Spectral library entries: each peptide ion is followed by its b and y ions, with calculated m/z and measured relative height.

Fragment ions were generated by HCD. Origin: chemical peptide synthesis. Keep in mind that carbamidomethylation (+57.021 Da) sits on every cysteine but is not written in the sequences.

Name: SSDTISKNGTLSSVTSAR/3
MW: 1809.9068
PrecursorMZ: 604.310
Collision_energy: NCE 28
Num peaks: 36
175.071 21 b2
175.119 4 y1
217.622 1 y4^2+
246.156 3 y2
267.156 3 y5^2+
290.098 9 b3
333.188 14 y3
354.188 2 y7^2+
391.146 24 b4
410.730 1 y8^2+
417.204 4 b8^2+
434.236 74 y4
496.238 5 b10^2+
504.230 9 b5
533.304 38 y5
552.780 4 b11^2+
591.262 3 b6
596.296 1 b12^2+
610.833 10 y12^2+
620.336 54 y6
654.349 51 y13^2+
689.346 6 b14^2+
707.368 100 y7
710.891 26 y14^2+
719.357 1 b7
761.415 23 y15^2+
818.929 35 y16^2+
820.452 27 y8
833.400 2 b8
862.445 3 y17^2+
890.421 4 b9
921.500 5 y9
978.521 5 y10
991.469 21 b10
1092.564 10 y11
1104.553 4 b11